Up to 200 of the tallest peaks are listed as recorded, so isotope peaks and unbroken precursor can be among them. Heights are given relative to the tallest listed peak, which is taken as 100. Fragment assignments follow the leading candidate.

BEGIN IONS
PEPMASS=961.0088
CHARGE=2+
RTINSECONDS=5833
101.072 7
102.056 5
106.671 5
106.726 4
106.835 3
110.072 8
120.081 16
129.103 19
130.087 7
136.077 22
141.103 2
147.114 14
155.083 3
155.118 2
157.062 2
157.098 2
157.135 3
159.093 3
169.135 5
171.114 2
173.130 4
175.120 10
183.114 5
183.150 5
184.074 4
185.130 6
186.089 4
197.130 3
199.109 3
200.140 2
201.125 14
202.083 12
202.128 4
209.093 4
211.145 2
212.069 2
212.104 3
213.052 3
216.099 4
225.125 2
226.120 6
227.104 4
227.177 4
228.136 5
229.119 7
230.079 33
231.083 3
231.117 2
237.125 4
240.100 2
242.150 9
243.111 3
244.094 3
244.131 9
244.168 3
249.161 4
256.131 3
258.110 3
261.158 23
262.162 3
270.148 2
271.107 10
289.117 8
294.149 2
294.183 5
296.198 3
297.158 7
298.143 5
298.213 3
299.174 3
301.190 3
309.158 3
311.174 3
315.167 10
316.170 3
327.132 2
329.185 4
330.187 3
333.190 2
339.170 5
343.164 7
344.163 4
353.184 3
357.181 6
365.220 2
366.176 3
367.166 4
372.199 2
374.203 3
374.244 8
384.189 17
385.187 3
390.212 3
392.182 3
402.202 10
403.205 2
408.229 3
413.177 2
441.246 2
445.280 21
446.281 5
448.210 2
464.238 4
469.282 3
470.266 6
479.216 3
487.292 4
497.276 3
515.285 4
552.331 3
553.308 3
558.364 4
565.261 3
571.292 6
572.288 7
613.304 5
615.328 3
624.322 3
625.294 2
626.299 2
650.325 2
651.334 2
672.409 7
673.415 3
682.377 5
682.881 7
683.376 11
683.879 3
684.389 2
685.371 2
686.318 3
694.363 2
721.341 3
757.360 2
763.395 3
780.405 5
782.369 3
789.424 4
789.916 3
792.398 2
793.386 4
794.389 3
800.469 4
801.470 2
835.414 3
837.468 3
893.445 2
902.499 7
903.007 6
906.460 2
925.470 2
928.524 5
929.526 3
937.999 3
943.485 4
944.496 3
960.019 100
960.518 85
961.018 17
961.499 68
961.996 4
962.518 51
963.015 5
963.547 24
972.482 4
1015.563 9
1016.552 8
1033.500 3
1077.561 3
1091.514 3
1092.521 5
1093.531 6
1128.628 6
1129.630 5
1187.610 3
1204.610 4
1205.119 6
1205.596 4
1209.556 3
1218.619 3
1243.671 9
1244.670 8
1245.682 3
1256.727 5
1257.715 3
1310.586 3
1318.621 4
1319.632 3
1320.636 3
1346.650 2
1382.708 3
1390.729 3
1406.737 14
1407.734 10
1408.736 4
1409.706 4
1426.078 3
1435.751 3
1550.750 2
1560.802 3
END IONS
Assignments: 147.11 y1+ +K; 261.16 y2+ +N; 374.24 y3+ +I; 445.28 y4+ +A; 558.36 y5+ +I; 672.41 y6+ +N; 800.47 y7+ +Q; 928.52 y8+ +Q; 1015.56 y9+ +S; 1243.67 y11+ +DL; 1406.74 y12+ +Y; 201.13 b2+ +IS; 315.17 b3+ +N; 402.20 b4+ +S; 515.29 b5+ +L; 906.46 b8+ +YDL; 129.10 y1-H2O+; 130.09 y1-NH3+; 244.13 y2-NH3+; 183.11 b2-H2O+; 297.16 b3-H2O+; 298.14 b3-NH3+; 384.19 b4-H2O+; 497.28 b5-H2O+; 173.13 a2+; 374.20 a4+; 487.29 a5+; 961.02 p++; 271.11 SNS-H2O internal; 289.12 SNS internal; 298.21 IAI internal; 299.17 NIA internal; 311.17 LSQ-H2O internal; 329.19 LSQ internal; 392.18 LYD internal; 479.22 SLYD internal; 101.07 imm(Q); 136.08 imm(Y); 202.13 b2+ isotope; 262.16 y2+ isotope; 316.17 b3+ isotope; 403.21 b4+ isotope; 446.28 y4+ isotope; 673.42 y6+ isotope; 801.47 y7+ isotope; 929.53 y8+ isotope; 1244.67 y11+ isotope; 1245.68 y11+ 2nd isotope; 1407.73 y12+ isotope; 1408.74 y12+ 2nd isotope
Plausible peptides:
1. ISNSLYDLSQQNIAINK 0.99
Modifications: none
Theoretical neutral mass: 1919.9953 Da
Share of listed intensity explained: 29%
From protein: Homoaconitase, mitochondrial (LYS4, Q5A644)
Residues: 315-331
Species: Candida albicans
Observed mass: 1920.003 Da

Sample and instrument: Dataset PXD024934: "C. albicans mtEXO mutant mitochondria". organism=Candida albicans. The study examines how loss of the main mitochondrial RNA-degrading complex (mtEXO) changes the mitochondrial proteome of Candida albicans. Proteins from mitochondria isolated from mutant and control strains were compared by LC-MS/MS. Digested with trypsin. The measurements used LTQ Orbitrap Elite as the mass spectrometer and HCD for fragmentation.